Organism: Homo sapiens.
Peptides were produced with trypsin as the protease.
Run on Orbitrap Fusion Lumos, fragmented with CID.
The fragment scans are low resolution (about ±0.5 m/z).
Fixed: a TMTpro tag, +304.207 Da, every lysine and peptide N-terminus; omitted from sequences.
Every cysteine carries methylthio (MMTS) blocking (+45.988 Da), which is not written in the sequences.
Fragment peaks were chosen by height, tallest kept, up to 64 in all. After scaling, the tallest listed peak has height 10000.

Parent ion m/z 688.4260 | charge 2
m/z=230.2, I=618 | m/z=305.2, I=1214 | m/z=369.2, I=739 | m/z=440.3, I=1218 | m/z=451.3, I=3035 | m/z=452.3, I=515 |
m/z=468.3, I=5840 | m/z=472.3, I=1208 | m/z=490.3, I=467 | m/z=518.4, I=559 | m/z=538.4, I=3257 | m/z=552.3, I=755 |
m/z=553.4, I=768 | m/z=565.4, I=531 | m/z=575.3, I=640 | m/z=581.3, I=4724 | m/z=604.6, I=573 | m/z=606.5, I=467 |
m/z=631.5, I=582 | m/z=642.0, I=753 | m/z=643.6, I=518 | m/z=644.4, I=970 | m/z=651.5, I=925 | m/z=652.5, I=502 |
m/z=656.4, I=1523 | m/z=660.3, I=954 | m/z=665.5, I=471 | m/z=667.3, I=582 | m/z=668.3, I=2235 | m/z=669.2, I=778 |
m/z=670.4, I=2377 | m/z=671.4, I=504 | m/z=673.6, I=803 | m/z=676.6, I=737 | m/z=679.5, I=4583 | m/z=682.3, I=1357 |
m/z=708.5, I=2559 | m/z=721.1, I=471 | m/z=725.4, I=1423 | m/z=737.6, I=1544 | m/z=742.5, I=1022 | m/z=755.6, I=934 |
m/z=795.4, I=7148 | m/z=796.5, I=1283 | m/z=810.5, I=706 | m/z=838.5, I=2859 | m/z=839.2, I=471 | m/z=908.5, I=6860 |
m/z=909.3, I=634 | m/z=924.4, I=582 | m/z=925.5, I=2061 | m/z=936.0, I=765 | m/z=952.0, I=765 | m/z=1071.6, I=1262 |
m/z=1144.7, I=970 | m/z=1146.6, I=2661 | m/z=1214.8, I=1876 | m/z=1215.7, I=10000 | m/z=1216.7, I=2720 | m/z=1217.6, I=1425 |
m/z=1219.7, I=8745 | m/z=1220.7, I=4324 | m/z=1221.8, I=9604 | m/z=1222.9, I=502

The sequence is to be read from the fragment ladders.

The precursor at m/z 688.4260 with charge 2+ has a neutral mass of 1374.837 Da.

y series, C-terminal residue first, counted from water plus a proton (19.018):
y1 451.3: +432.3 = K(+304.21)
y2 538.4: +87.1 = S
y3 651.5: +113.1 = L/I
y4 708.5: +57.0 = G
y5 795.4: +86.9 = S
y6 908.5: +113.1 = L/I
From the last y ion to the intact peptide (MH+): 467.3 = Y with the terminal +304.21

b-ion series, N-terminus onward, starting at 1.007 (a proton):
b1 468.3: +467.3 = Y with the terminal +304.21
b2 581.3: +113.0 = L/I
b3 668.3: +87.0 = S
b4 725.4: +57.1 = G
b5 838.5: +113.1 = L/I
b6 925.5: +87.0 = S
Delta (MH+ - H2O - last b): 432.3 = K(+304.21)

Answer: the peptide is YISGLSK, with calculated mass 1374.837 Da. Caveat: nothing in these steps tells L from I.

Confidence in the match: 99%
Ions assigned: y1 451.3 | y2 538.4 | y3 651.5 | y4 708.5 | y5 795.4 | y6 908.5 | b1 468.3 | b2 581.3 | b3 668.3 | b4 725.4 | b5 838.5 | b6 925.5 | a1 440.3 | a2 553.4 | a5 810.5 | precursor-H2O^2 679.5 | y1 isotope 452.3 | y3 isotope 652.5 | b3 isotope 669.2 | y5 isotope 796.5 | y6 isotope 909.3